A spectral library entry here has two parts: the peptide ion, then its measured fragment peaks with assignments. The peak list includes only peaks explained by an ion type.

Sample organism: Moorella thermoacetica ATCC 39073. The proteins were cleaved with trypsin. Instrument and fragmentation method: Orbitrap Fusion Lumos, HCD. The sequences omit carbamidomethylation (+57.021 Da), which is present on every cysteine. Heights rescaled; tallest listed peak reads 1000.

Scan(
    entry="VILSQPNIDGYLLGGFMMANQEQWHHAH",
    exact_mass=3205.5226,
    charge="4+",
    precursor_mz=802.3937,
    peak_list=[
    (110.072, 287, "imm H"),
    (120.081, 728, "imm F"),
    (136.076, 990, "imm Y"),
    (156.077, 364, "y1+"),
    (159.091, 218, "imm W"),
    (185.165, 730, "a2+"),
    (201.124, 317, "int(LS)"),
    (212.104, 283, "int(PN)"),
    (213.160, 593, "b2+"),
    (229.118, 354, "int(ID)"),
    (262.118, 202, "int(GGF)"),
    (326.244, 197, "b3+"),
    (329.183, 207, "int(LSQ)"),
    (358.161, 310, "y8+++"),
    (364.173, 396, "y3+"),
    (440.214, 293, "int(PNID)"),
    (501.228, 300, "y4+"),
    (629.279, 199, "y10++"),
    (687.309, 229, "y5+"),
    (694.799, 202, "y11++"),
    (760.318, 231, "y12++"),
    (890.875, 1000, "y15++"),
    (947.420, 435, "y16++"),
    (1037.565, 394, "b10+"),
    (1186.518, 425, "y9+"),
    (1200.633, 259, "b11+"),
    (1257.556, 377, "y10+"),
    (1388.599, 208, "y11+")
]
)
Posterior probability: 0.90

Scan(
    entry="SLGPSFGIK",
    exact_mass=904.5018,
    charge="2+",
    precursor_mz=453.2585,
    peak_list=[
    (120.081, 1000, "imm F"),
    (129.103, 44, "y1-H2O+"),
    (130.087, 28, "y1-NH3+"),
    (147.113, 62, "y1+"),
    (173.129, 770, "a2+"),
    (183.113, 24, "b2-H2O+"),
    (201.123, 159, "b2+"),
    (317.219, 58, "y3+"),
    (324.690, 77, "y6++"),
    (353.200, 24, "y7++"),
    (464.288, 59, "y4+"),
    (551.321, 66, "y5+"),
    (648.372, 110, "y6+"),
    (687.383, 30, "y7-H2O+"),
    (705.394, 763, "y7+")
]
)
Posterior probability: 0.99

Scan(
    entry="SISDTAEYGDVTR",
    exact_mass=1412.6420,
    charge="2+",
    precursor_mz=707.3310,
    peak_list=[
    (136.076, 57, "imm Y"),
    (173.056, 27, "int(GD)"),
    (173.093, 44, "int(TA)"),
    (173.129, 1000, "a2+"),
    (175.119, 142, "y1+"),
    (201.123, 216, "b2+"),
    (203.066, 47, "int(SD)"),
    (217.082, 34, "int(DT)"),
    (272.123, 30, "int(GDV)"),
    (276.168, 45, "y2+"),
    (286.102, 79, "int(SDT-H2O)"),
    (288.156, 44, "b3+"),
    (304.116, 92, "int(SDT)"),
    (375.154, 27, "int(SDTA)"),
    (375.234, 204, "y3+"),
    (403.181, 25, "b4+"),
    (490.264, 49, "y4+"),
    (547.284, 210, "y5+"),
    (710.348, 366, "y6+"),
    (821.383, 32, "y7-H2O+"),
    (839.391, 262, "y7+"),
    (910.427, 324, "y8+"),
    (1011.472, 217, "y9+"),
    (1126.499, 109, "y10+"),
    (1195.518, 90, "y11-H2O+"),
    (1213.534, 544, "y11+")
]
)
Posterior probability: 0.99